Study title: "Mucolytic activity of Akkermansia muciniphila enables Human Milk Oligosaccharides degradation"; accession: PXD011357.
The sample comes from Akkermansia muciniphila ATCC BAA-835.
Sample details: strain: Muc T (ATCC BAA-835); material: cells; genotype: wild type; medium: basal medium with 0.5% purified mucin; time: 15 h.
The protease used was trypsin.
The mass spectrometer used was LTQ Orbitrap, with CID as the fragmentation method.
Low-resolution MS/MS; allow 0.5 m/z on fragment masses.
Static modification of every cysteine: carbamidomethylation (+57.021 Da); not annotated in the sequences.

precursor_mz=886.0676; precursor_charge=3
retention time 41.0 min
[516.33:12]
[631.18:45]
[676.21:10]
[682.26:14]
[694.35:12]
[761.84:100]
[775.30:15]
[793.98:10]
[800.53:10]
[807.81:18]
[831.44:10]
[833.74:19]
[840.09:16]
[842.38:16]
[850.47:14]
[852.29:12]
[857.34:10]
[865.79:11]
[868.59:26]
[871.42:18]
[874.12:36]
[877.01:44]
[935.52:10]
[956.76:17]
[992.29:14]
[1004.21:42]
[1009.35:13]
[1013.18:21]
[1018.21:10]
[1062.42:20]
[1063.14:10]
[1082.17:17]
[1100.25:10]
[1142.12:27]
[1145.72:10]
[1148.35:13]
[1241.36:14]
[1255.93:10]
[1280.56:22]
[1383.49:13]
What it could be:
1. SEFEQNSGLFDEEGNQTIDPMLR - 0.90
Theoretical neutral mass: 2655.1759 Da
Error: +1.9 ppm
Matched intensity: 24%
Bonds covered: 8 of 22
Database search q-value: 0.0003
Protein's organism: Akkermansia muciniphila
Order not shown by the fragments: S1-Q5, N6-L9, F10-E12, E13-N15, Q16-T17, P20-L22
Interpreted peaks: 516.33 is y4; 631.18 is y5; 842.38 is b15++; 956.76 is b17++; 992.29 is b9; 1004.21 is b18-H2O++; 1018.21 is y18++; 1241.36 is b22++; 1383.49 is b12